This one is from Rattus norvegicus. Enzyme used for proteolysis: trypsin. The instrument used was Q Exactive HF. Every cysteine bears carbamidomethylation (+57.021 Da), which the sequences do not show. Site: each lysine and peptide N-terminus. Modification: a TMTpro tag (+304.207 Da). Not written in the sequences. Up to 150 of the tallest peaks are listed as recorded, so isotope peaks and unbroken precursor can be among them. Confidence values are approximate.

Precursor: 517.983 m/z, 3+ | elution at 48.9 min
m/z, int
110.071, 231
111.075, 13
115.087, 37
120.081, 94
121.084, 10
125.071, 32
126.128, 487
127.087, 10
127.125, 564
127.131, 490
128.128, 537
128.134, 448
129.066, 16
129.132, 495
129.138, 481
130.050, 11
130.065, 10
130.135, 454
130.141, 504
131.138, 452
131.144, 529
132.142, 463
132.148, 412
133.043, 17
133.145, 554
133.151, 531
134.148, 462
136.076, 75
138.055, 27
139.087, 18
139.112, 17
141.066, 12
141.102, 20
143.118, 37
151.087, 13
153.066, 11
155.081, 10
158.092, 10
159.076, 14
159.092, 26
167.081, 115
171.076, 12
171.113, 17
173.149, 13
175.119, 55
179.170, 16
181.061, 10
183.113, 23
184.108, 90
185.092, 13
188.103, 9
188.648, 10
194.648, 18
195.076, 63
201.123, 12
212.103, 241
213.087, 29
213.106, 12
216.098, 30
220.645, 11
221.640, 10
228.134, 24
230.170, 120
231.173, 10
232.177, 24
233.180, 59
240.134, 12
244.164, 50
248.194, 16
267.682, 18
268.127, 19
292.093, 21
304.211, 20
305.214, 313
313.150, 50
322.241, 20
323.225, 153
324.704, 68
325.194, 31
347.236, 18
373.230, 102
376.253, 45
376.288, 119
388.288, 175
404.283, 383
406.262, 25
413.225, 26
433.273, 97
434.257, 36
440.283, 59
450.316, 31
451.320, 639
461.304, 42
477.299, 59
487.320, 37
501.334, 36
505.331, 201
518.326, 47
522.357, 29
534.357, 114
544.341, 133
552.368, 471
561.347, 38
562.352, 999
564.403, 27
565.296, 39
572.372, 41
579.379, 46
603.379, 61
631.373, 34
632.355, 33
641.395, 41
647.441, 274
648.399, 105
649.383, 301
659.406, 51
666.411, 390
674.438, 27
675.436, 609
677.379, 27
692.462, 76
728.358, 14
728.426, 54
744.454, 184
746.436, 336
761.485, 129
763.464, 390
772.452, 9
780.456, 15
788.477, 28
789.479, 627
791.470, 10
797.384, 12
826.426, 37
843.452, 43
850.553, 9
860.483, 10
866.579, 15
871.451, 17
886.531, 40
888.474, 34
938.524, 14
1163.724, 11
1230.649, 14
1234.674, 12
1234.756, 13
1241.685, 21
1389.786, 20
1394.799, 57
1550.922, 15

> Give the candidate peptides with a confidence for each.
{"VTGLNPNTK": "secure"}

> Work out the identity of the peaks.
126.13: tag reporter, 127.13: tag reporter, 127.13: tag reporter, 128.13: tag reporter, 128.13: tag reporter, 129.13: tag reporter, 129.14: tag reporter, 130.14: tag reporter, 130.14: tag reporter, 131.14: tag reporter, 131.14: tag reporter, 132.14: tag reporter, 132.15: tag reporter, 133.15: tag reporter, 133.15: tag reporter, 134.15: tag reporter, 141.07: int(TG-H2O), 143.12: int(GL-CO), 159.08: int(TG), 171.11: int(GL), 184.11: int(NP-CO), 188.10: int(NT-CO), 212.10: int(NP), 213.11: int(NP) M+1, 216.10: int(NT), 228.13: int(LN), 267.68: y2-H2O++, 305.21: whole tag, 313.15: int(PNT), 324.70: y3-H2O++, 325.19: y3-NH3++, 373.23: y4-H2O++, 376.29: a1, 404.28: b1, 451.32: y1, 487.32: b2-H2O, 505.33: b2, 534.36: a3, 544.34: b3-H2O, 552.37: y2, 562.35: b3, 647.44: a4, 648.40: y3-H2O, 649.38: y3-NH3, 666.41: y3, 675.44: b4, 746.44: y4-NH3, 761.49: a5, 763.46: y4, 772.45: b5-NH3, 789.48: b5, 860.48: y5-NH3, 886.53: b6